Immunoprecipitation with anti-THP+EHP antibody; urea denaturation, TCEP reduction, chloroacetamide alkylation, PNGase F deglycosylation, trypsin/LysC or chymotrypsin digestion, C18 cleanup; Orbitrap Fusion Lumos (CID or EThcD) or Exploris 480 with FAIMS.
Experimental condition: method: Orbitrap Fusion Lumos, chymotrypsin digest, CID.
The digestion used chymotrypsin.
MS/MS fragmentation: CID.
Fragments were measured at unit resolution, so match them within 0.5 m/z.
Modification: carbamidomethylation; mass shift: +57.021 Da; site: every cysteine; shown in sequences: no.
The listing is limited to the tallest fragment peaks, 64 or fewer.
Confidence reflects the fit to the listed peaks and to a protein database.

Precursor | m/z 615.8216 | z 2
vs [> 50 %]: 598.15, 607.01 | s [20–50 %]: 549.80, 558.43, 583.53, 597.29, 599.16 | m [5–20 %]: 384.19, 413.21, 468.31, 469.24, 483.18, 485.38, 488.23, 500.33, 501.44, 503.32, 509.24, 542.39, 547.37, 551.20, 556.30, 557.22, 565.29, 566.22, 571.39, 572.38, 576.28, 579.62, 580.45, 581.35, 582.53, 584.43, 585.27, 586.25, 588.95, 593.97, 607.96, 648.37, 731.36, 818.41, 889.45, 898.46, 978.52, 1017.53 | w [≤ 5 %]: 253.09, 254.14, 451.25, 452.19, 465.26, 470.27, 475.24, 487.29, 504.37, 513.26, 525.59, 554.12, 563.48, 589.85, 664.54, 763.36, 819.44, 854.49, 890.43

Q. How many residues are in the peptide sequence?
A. Number of residues: 12.

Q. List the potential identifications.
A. NVKASPEKGAET (confidence 0.99)

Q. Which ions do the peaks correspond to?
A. 413.21 is b4+; 483.18 is b5-NH3+; 487.29 is y5-H2O+; 488.23 is y5-NH3+; 500.33 is b5+; 509.24 is y10++; 549.80 is y11-H2O++; 556.30 is b11++; 597.29 is b6+; 607.01 is parent-H2O++; 731.36 is y7+; 818.41 is y8+; 819.44 is y8+ 13C; 854.49 is b8+; 889.45 is y9+; 890.43 is y9+ 13C; 1017.53 is y10+

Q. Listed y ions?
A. y7, y8, y9 and y10.